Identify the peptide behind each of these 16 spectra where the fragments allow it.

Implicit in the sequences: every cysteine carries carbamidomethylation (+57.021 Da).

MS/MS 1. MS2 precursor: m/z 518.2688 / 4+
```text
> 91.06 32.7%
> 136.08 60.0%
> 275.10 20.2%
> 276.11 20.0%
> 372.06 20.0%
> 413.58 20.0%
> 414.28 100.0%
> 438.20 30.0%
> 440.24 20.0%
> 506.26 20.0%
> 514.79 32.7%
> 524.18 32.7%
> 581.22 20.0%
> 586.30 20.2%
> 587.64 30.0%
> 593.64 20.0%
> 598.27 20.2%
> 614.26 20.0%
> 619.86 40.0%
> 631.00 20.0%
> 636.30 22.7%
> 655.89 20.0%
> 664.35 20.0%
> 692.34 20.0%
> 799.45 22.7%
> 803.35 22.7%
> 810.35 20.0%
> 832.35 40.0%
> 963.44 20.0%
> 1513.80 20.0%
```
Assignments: y4 = 414.28, y9(2+) = 514.79, y11(2+) = 619.86, y11(3+) = 413.58, y14 = 1513.80, y16(3+) = 593.64, b5 = 614.26, b7 = 832.35, b11(2+) = 636.30, b2-NH3 = 275.10, imm Y = 136.08
Interpretation: YQQHGM(+15.99)APLTQEQKPVAK, 90%
Modifications: oxidation on M6; Chemical formula: C90H144N26O28S; Matched intensity: 48%; Bond coverage: 7 of 17; Protein's organism: Escherichia coli

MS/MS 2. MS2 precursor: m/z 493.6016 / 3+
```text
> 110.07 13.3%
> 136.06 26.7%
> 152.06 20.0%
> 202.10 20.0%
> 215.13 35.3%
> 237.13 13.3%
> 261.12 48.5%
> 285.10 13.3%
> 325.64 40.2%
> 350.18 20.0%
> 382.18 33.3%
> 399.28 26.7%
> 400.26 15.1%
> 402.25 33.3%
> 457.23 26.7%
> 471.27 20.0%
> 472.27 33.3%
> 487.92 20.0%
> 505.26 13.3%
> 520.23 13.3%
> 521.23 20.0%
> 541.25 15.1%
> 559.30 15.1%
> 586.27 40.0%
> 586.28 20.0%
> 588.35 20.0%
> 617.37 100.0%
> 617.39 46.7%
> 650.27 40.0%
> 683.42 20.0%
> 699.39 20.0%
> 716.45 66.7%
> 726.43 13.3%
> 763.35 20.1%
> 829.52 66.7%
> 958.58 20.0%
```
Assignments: y5 = 617.37, y6 = 716.45, y7 = 829.52, b2 = 285.10, b4 = 521.23, b5 = 650.27, b5(2+) = 325.64, b6 = 763.35, b6(2+) = 382.18, y3-NH3 = 399.28, y8-NH3(2+) = 471.27, b5-CH4SO = 586.27, parent-CH4SO(3+) = 472.27, parent-NH3(3+) = 487.92, imm H = 110.07
Interpretation: HM(+15.99)VHELVSNLRK, 90%
Modifications: oxidation on M2; Chemical formula: C63H107N21O18S; Matched intensity: 54%; Bond coverage: 5 of 11; Protein's organism: Escherichia coli

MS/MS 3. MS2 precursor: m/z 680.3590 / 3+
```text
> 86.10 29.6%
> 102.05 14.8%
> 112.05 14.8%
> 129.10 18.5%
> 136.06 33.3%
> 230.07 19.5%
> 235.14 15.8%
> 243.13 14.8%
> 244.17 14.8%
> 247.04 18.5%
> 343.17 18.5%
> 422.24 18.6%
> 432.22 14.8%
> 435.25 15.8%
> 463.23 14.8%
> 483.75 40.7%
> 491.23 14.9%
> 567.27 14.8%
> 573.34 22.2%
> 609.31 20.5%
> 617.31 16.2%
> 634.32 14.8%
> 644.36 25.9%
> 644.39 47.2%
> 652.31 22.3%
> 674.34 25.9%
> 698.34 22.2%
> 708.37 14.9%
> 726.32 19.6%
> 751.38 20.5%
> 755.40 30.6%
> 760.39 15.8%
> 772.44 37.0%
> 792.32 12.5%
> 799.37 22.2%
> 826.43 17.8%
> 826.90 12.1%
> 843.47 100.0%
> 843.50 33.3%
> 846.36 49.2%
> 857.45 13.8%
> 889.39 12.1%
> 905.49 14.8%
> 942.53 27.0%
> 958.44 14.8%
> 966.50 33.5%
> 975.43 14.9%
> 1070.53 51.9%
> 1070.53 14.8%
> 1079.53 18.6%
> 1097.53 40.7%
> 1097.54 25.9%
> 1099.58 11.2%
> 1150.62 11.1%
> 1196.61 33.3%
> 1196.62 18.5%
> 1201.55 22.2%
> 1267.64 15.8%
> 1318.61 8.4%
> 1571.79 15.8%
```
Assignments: y5 = 573.34, y7 = 772.44, y8 = 843.47, y8(2+) = 422.24, y9 = 942.53, b8 = 966.50, b8(2+) = 483.75, b9 = 1097.53, b10 = 1196.61, b11 = 1267.64, b11(2+) = 634.32, b12(2+) = 698.34, y7-NH3 = 755.40, y8-NH3 = 826.43, b9-H2O = 1079.53, imm L/I = 86.10, imm E = 102.05
Interpretation: KIETHLEDMVAQANAQLK, 90%
Modifications: none; Chemical formula: C87H147N25O29S; Matched intensity: 38%; Bond coverage: 6 of 17; Protein's organism: Escherichia coli

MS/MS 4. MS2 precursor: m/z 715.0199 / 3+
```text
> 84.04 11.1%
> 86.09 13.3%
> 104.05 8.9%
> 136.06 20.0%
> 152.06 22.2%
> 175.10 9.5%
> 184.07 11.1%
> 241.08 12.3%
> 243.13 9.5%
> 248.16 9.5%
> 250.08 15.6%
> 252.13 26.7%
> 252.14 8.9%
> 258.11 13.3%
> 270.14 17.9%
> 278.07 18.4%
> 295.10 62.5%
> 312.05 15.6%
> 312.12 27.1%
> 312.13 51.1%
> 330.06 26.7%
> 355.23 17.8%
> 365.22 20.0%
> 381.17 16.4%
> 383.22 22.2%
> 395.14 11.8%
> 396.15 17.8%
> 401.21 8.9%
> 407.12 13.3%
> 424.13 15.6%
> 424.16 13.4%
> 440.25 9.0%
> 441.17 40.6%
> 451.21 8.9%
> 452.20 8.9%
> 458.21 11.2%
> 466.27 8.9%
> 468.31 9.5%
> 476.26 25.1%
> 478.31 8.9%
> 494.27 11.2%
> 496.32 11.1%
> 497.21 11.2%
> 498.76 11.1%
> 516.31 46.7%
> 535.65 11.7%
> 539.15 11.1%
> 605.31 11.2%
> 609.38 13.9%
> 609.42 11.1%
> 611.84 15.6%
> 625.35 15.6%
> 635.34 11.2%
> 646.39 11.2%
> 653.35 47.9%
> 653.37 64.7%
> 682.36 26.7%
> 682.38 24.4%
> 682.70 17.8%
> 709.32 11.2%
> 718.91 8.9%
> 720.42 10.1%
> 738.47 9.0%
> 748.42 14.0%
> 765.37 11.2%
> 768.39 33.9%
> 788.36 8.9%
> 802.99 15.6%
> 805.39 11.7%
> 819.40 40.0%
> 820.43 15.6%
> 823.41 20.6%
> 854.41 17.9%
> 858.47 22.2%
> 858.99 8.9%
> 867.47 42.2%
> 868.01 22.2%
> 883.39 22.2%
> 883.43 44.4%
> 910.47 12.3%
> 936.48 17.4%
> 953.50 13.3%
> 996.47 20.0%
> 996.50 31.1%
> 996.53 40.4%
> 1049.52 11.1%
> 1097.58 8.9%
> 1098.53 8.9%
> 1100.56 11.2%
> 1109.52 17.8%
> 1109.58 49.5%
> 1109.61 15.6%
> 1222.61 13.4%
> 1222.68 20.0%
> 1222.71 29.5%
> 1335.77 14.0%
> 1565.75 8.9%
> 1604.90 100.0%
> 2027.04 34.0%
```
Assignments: y4 = 516.31, y5 = 653.35, y6 = 768.39, y7 = 883.43, y8 = 996.50, y8(2+) = 498.76, y9 = 1109.58, y10 = 1222.68, y10(2+) = 611.84, y11 = 1335.77, y12(2+) = 718.91, y14 = 1604.90, y15(2+) = 867.47, b4 = 539.15, y15-H2O(2+) = 858.47, b3-H3PO4 = 312.13, b4-H3PO4 = 441.17, b8-H3PO4 = 823.41, b9-H3PO4 = 936.48, b15-NH3(2+) = 854.41, parent-H3PO4(3+) = 682.36, int(PATIL) = 496.32, imm M = 104.05
Interpretation: S(+79.97)NQEPATILLIDDHPMLR, 99%
Modifications: phosphorylation on S1; Chemical formula: C89H148N25O32PS; Matched intensity: 35%; Bond coverage: 11 of 17; Protein's organism: Escherichia coli

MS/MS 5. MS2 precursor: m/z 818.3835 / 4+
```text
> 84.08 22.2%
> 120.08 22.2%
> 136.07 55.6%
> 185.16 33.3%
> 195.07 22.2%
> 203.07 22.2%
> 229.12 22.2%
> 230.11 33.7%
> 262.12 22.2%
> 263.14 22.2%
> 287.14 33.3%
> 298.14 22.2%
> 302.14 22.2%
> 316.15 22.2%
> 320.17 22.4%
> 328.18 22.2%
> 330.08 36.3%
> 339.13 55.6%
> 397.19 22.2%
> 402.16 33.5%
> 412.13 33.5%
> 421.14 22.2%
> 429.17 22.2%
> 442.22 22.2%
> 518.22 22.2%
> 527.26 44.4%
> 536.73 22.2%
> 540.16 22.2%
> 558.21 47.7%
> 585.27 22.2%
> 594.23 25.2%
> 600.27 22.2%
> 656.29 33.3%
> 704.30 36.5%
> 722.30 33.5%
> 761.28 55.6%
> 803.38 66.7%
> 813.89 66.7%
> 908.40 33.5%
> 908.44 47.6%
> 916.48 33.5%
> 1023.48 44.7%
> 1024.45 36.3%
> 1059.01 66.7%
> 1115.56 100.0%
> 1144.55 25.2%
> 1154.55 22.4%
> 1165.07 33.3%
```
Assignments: y5 = 527.26, y6 = 656.29, y10 = 1144.55, y21(2+) = 1165.07, b2 = 230.11, b3 = 287.14, b7 = 722.30, b11 = 1154.55, b6-NH3 = 558.21, b7-H2O = 704.30, parent-H2O(4+) = 813.89, int(DSV) = 302.14
Interpretation: QTGCAGFGYVLDSVSEPDKDDLLFEHDGAK, 90%
Modifications: only the fixed ones; Chemical formula: C142H212N36O51S; Matched intensity: 26%; Bond coverage: 8 of 29; Protein's organism: Escherichia coli

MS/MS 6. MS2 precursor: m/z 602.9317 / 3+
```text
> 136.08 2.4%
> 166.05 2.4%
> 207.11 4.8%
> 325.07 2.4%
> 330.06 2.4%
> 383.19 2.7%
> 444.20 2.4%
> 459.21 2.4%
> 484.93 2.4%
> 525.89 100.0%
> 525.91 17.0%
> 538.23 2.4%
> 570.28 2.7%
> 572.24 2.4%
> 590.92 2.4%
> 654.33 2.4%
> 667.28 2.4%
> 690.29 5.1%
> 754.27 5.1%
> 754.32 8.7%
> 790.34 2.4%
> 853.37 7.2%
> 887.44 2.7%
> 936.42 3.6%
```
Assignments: y4 = 538.23, y5 = 667.28, y6 = 754.32, y7 = 853.37, b9-H2O = 936.42, imm Y = 136.08
Interpretation: AVYADTEGFVSEM(+15.99)DTR, 90%
Modifications: oxidation on M13; Chemical formula: C76H115N19O30S; Matched intensity: 14%; Bond coverage: 4 of 15; Protein's organism: Escherichia coli

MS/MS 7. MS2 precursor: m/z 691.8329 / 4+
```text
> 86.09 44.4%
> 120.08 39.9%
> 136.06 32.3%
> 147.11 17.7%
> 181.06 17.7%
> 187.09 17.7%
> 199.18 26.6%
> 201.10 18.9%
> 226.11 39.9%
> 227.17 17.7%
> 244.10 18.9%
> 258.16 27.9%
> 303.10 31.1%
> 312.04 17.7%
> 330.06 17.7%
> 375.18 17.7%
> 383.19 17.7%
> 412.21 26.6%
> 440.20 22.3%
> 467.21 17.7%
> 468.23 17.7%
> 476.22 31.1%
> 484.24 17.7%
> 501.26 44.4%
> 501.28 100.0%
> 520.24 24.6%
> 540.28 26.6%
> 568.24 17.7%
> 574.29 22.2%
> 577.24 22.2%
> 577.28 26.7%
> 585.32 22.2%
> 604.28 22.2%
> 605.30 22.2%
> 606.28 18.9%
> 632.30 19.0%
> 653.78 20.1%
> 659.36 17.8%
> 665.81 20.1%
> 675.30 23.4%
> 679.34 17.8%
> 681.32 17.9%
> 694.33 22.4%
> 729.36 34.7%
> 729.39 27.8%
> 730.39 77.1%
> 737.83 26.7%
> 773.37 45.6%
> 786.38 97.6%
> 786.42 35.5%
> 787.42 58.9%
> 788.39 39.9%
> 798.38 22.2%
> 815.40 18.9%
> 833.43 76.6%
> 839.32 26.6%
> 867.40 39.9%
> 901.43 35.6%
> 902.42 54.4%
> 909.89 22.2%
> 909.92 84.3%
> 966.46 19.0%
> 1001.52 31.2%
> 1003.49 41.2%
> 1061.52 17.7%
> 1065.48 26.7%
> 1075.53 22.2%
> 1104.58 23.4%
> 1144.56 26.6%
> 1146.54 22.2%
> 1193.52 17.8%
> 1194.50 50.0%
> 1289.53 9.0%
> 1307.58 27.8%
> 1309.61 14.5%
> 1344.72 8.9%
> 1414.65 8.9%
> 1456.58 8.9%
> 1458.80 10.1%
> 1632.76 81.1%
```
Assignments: y1 = 147.11, y5 = 520.24, y8 = 839.32, y10 = 1065.48, y11 = 1193.52, y12(2+) = 665.81, y13(2+) = 694.33, y14(2+) = 737.83, y15(2+) = 773.37, y16 = 1632.76, y18(2+) = 909.89, y19(2+) = 966.46, b5 = 585.32, b7 = 833.43, b15(2+) = 786.38, b25(2+) = 1309.61, b7-H2O = 815.40, a2 = 258.16, imm L/I = 86.09
Interpretation: WVEGLTFLGESASGHQILM(+15.99)DGNSGDK, 90%
Modifications: oxidation on M19; Chemical formula: C119H182N32O42S; Matched intensity: 27%; Bond coverage: 13 of 25; Protein's organism: Escherichia coli

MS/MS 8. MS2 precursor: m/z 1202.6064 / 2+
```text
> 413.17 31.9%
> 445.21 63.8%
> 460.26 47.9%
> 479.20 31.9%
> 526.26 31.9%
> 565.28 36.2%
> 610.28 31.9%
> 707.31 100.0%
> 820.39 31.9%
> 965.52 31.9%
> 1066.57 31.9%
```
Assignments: y4 = 460.26, y8 = 965.52, y9 = 1066.57, b6-H2O = 707.31, b7-H2O = 820.39
Interpretation: EVDFFSIGTNDLTQYTLAVDR, 60%

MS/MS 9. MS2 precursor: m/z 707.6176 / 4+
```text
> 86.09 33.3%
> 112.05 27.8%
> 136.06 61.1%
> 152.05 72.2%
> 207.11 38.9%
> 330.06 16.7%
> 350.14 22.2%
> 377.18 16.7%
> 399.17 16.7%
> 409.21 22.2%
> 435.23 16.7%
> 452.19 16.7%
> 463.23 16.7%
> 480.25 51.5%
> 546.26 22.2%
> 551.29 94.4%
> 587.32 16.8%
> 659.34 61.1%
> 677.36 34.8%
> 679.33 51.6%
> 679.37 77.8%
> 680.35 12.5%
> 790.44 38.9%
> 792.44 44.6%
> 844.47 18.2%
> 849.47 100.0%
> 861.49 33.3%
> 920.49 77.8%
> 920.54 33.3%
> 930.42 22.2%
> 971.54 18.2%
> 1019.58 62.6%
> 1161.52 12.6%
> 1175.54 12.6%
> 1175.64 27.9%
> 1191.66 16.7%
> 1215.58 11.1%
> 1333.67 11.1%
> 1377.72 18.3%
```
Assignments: y3 = 409.21, y4 = 480.25, y5 = 551.29, y7 = 792.44, y8 = 849.47, y9 = 920.49, y10 = 1019.58, y12 = 1191.66, y14 = 1377.72, b3 = 350.14, b6 = 677.36, b7 = 790.44, y4-NH3 = 463.23, y12-H2O(2+) = 587.32, y14-H2O(2+) = 680.35, b6-H2O = 659.34, int(AAYA) = 377.18
Interpretation: AYDLLTLAQGEFQADTAVAGLQAAYAR, 90%
Modifications: none; Chemical formula: C126H195N33O41; Matched intensity: 52%; Bond coverage: 12 of 26; Protein's organism: Escherichia coli

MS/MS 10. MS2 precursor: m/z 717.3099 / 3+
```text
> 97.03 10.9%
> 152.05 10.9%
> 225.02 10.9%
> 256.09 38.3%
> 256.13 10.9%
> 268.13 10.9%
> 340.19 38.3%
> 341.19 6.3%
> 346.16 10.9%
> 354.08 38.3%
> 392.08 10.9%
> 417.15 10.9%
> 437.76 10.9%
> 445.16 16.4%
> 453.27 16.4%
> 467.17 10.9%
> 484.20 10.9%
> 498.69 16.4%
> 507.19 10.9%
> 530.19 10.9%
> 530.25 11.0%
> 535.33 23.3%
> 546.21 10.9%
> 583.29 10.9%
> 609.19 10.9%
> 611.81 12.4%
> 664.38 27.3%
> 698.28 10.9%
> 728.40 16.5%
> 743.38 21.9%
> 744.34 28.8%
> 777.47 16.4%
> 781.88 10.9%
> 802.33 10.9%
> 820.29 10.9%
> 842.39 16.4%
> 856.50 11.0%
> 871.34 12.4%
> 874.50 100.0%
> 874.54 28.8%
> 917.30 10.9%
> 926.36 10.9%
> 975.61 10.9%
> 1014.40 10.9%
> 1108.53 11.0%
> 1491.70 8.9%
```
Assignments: y4 = 535.33, y5 = 664.38, y6 = 777.47, y7 = 874.50, y7(2+) = 437.76, y14(2+) = 842.39, b2 = 225.02, y7-H2O = 856.50, b3-H3PO4 = 256.09, b5-H3PO4 = 484.20, int(PIEL) = 453.27
Interpretation: S(+79.97)GEIDM(+15.99)TNNSMPIELFQK, 60%; alternatively S(+79.97)GEIDMTNNSM(+15.99)PIELFQK, 25%
Protein's organism: Escherichia coli

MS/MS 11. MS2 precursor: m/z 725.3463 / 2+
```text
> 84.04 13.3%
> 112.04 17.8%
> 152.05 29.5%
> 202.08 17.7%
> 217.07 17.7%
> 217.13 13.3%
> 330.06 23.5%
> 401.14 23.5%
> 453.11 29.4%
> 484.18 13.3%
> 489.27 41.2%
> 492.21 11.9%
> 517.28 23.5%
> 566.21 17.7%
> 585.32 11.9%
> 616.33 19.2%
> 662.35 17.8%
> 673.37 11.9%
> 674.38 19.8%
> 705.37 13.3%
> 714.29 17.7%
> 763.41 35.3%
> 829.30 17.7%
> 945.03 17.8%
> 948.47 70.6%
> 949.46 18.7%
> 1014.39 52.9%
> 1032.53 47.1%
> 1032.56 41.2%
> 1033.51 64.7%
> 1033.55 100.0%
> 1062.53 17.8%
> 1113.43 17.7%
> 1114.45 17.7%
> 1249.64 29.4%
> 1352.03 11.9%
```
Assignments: y5 = 673.37, y8 = 1032.53, b2 = 202.08, y4-NH3 = 585.32
Interpretation: SNDTPFDALWQR, 90%
Modifications: none; Chemical formula: C64H92N18O21; Matched intensity: 9%; Bond coverage: 3 of 11; Protein's organism: Escherichia coli

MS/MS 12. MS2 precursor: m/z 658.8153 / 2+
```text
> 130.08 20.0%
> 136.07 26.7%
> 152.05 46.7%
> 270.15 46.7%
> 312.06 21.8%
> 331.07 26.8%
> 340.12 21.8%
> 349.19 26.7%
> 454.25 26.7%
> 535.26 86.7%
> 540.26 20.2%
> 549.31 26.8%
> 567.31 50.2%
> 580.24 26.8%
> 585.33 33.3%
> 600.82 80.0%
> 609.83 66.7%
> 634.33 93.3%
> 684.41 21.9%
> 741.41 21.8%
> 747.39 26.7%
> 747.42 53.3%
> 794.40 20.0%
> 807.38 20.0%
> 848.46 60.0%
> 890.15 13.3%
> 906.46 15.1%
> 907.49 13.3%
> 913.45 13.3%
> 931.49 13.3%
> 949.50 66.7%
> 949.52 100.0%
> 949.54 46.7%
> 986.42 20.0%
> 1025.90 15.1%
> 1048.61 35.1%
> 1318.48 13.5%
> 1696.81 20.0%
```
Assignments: y3 = 349.19, y5 = 535.26, y6 = 634.33, y8 = 848.46, y9 = 949.50, y9-H2O = 931.49, b3-H3PO4 = 270.15, b6-H3PO4 = 585.33, b8-H3PO4 = 741.41, parent-H3PO4(2+) = 609.83
Interpretation: S(+79.97)TVTTLVGEMAK, 65%; alternatively ST(+79.97)VTTLVGEMAK, 30%
Protein's organism: Escherichia coli

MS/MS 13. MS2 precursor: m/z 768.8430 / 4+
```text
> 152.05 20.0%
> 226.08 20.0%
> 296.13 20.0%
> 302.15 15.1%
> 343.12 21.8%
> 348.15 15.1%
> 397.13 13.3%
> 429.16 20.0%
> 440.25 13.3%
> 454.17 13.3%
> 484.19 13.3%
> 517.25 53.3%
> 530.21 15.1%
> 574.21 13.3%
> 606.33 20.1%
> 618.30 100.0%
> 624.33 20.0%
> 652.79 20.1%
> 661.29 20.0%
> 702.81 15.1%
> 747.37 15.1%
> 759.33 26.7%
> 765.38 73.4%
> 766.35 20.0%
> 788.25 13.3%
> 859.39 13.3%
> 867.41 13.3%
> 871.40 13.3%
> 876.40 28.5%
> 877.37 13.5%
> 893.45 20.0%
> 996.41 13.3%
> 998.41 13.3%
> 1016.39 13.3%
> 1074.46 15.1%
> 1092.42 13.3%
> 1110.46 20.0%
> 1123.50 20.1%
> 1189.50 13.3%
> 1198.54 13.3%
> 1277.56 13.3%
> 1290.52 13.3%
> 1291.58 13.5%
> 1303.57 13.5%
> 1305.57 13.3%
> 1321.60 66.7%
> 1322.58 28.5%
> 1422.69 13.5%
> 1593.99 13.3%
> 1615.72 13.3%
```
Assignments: y5 = 517.25, y6 = 618.30, y7 = 765.38, y10 = 1123.50, y12 = 1321.60, y12(2+) = 661.29, b10 = 996.41, b11 = 1110.46, y7-H2O = 747.37, y8-NH3 = 876.40, y12-H2O = 1303.57, y12-NH3(2+) = 652.79, y13-H2O(2+) = 702.81, b11-H2O = 1092.42, b12-H2O = 1189.50, b13-H2O = 1290.52, int(PTLQ) = 440.25
Interpretation: ATTDSGM(+15.99)TTNNPTLQTTPTDDQFTNNGGR, 60%

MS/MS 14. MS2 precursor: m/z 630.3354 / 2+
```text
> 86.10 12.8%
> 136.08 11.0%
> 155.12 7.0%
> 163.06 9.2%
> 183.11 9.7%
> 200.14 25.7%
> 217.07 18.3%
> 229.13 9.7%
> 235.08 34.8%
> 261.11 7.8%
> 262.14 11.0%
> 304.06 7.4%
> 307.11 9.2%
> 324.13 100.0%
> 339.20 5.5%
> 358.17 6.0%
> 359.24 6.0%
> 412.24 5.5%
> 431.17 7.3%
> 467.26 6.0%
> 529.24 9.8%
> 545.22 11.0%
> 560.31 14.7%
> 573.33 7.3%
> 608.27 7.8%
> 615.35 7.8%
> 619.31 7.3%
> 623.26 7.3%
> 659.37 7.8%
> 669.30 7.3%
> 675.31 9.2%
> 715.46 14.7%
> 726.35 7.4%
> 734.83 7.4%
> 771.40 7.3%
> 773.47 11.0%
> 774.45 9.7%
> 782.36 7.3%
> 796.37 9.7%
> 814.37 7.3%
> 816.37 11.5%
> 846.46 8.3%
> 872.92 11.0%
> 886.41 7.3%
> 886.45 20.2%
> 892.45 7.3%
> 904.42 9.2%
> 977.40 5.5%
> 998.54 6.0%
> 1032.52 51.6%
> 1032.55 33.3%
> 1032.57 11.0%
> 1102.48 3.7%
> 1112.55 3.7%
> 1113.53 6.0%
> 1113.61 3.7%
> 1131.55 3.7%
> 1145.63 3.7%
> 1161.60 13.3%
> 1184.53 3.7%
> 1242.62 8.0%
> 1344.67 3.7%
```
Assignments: y2 = 262.14, y9 = 1032.52, y10 = 1145.63, b5 = 545.22, b9 = 998.54, a2 = 200.14, imm L/I = 86.10
Interpretation: NISDDLRALDK, 90%
Modifications: none; Chemical formula: C52H90N16O20; Matched intensity: 17%; Bond coverage: 4 of 10; Protein's organism: Escherichia coli

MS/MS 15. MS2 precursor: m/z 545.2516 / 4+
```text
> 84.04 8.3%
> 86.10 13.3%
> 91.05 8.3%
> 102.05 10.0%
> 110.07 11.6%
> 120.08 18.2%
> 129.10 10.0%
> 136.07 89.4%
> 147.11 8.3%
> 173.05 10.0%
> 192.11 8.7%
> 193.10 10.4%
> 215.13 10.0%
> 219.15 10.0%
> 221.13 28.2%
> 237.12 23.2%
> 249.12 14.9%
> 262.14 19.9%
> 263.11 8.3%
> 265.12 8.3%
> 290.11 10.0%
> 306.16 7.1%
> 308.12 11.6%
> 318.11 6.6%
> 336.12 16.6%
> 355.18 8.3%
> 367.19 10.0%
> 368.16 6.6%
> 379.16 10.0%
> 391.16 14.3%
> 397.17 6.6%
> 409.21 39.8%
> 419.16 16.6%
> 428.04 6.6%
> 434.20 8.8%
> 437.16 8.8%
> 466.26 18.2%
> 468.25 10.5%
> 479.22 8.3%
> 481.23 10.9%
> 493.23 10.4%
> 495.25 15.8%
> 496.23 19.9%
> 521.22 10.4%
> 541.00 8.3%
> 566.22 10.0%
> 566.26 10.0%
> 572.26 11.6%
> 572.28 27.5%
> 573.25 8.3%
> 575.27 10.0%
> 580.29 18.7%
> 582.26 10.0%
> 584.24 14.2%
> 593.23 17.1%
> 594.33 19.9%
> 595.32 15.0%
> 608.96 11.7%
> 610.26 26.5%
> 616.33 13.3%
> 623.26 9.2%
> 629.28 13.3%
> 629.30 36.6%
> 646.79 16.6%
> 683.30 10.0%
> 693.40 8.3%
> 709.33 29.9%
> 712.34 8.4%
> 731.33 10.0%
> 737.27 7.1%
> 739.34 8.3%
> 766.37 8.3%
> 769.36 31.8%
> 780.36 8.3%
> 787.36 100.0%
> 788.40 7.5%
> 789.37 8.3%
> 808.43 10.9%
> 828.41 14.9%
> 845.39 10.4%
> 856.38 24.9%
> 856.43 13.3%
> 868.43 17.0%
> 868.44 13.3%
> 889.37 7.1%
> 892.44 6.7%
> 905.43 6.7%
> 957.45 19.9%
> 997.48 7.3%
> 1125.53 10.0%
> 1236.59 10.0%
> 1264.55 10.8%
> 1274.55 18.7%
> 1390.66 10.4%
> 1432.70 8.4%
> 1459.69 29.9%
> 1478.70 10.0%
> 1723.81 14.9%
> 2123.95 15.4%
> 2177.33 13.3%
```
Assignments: y1 = 147.11, y2 = 262.14, y3 = 409.21, y4 = 572.28, y5 = 629.30, y7 = 787.36, y10(2+) = 572.26, b2 = 173.05, b3 = 336.12, b4 = 437.16, b5 = 584.24, b6 = 683.30, b10(2+) = 582.26, b11(2+) = 646.79, y6-H2O = 712.34, y7-H2O = 769.36, y8-H2O = 868.43, y9-H2O = 997.48, y10-H2O = 1125.53, y12-H2O = 1390.66, y13-H2O(2+) = 739.34, y14-NH3(2+) = 789.37, y15-H2O = 1723.81, b3-H2O = 318.11, b4-H2O = 419.16, b5-H2O = 566.22, b8-H2O = 889.37, b10-H2O(2+) = 573.25, b11-H2O = 1274.55, a3 = 308.12, parent-NH3(4+) = 541.00, int(TF) = 249.12, int(YT) = 265.12, int(GYF) = 368.16, int(GTGY) = 379.16, imm E-H2O = 84.04, imm H = 110.07, imm F = 120.08, imm Y = 136.07
Interpretation: DGYTFVSHQQEVGTGYFDK, 99%
Modifications: none; Chemical formula: C98H136N24O33; Matched intensity: 47%; Bond coverage: 14 of 18; Protein's organism: Escherichia coli

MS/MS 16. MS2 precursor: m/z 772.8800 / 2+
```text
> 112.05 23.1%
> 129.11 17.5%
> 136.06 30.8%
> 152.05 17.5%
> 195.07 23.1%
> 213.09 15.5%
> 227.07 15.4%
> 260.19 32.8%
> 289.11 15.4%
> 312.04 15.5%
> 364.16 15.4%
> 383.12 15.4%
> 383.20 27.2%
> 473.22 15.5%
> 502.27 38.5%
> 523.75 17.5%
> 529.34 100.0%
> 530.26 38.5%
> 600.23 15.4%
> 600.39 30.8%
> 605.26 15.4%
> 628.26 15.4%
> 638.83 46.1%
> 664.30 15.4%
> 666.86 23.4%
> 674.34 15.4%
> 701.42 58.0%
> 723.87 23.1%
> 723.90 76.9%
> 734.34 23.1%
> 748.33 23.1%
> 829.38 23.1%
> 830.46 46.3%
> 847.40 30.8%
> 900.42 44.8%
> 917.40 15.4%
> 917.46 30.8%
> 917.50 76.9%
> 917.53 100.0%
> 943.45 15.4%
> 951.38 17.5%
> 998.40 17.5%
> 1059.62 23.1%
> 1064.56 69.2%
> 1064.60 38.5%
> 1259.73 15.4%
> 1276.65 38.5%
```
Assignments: y5 = 529.34, y7 = 701.42, y8 = 830.46, y9 = 917.50, y10 = 1064.56, y12-H3PO4 = 1276.65, y13-H3PO4(2+) = 674.34, b4-H3PO4 = 383.20, b5-H3PO4 = 530.26
Interpretation: VAT(+79.97)EFSETAPATLK, 99%
Modifications: phosphorylation on T3; Chemical formula: C65H106N15O26P; Matched intensity: 32%; Bond coverage: 5 of 13; Protein's organism: Escherichia coli

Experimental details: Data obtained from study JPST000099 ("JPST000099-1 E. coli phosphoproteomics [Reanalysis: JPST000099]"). The sample was taken from Escherichia coli. Digestion enzyme: trypsin. Source instrument: TripleTOF 5600.